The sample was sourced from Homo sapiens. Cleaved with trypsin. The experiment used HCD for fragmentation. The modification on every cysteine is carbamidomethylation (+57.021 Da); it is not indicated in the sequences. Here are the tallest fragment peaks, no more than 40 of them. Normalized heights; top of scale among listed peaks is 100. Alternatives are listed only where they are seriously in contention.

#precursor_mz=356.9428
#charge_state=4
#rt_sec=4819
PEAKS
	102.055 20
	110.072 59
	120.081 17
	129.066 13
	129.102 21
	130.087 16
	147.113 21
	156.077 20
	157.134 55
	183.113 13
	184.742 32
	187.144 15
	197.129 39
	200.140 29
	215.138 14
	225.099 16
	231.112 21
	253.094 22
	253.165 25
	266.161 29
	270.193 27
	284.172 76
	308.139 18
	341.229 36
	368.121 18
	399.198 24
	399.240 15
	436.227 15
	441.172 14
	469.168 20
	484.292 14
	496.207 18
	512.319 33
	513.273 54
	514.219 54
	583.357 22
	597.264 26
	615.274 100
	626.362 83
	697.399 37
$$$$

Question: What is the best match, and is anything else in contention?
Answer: {"ALRLENITDDHK": "99%"}

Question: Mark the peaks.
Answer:
y_5: 615.274
y_2: 284.172
imm H: 110.072
a_2: 157.134
internal IT-H2O: 197.129
b_6: 697.399
b_3: 341.229
internal LRLE: 512.319
y_2-H2O: 266.161
internal LR: 270.193
y_5-H2O: 597.264
y_3: 399.198
internal DH: 253.094
b_5: 583.357
y_1-H2O: 129.102
y_1: 147.113
internal TDDH: 469.168
imm E: 102.055
y_5 2+: 308.139
internal DDH: 368.121
y_1-NH3: 130.087
internal DH-CO: 225.099
internal IT-CO: 187.144
internal IT: 215.138

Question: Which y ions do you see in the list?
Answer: y1, y2, y3 and y5.